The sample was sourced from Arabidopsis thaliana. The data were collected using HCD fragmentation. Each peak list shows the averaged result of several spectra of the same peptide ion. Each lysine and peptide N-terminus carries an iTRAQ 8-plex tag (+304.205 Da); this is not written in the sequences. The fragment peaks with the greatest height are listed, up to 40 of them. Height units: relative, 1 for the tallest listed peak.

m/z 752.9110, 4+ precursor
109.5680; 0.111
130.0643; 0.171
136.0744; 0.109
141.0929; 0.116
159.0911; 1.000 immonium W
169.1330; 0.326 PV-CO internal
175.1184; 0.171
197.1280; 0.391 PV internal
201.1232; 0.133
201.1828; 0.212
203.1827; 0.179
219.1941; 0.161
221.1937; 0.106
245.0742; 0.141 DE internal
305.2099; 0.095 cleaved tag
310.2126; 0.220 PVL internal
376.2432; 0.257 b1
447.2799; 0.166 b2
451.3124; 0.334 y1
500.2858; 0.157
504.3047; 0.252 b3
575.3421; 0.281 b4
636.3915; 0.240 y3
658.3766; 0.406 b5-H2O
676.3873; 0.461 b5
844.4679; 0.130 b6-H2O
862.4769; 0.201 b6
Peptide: AAGATWIQLDEPVLVM(+15.99)DLEGQK [90%]
Mods: oxidation on M16
Backbone bonds with an ion: 8 of 21
Protein: 5-methyltetrahydropteroyltriglutamate--homocysteine methyltransferase 1 (MS1, O50008)
Protein positions: 197-218
Taxon: Arabidopsis thaliana